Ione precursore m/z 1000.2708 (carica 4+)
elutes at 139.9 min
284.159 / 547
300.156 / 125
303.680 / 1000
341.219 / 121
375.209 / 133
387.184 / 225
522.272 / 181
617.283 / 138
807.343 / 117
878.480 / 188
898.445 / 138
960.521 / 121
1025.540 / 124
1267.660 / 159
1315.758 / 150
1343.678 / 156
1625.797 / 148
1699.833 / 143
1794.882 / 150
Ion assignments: 375.209: y3; 522.272: y4; 878.480: y7; 1025.540: y8; 1267.660: y10; 1794.882: y15; 284.159: b3-H2O; 300.156: int. IAD; 387.184: int. SIAD
Peptide: ITSIADIPAGYIDKENELIFGIQNDELFKLN[Deamidated]FMPK (low, 55%); or another sequence or form (low, 45%)
Neutral mass: 3997.054 Da

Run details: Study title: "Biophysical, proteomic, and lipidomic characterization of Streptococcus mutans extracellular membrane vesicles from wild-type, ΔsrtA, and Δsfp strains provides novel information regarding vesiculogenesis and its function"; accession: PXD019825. The sample comes from Streptococcus mutans serotype C. Sample conditions: material: cytoplasmic membrane; medium: Terleckyj defined medium; genotype: wild type. Peptides were produced with trypsin as the protease. Acquired on Q Exactive HF.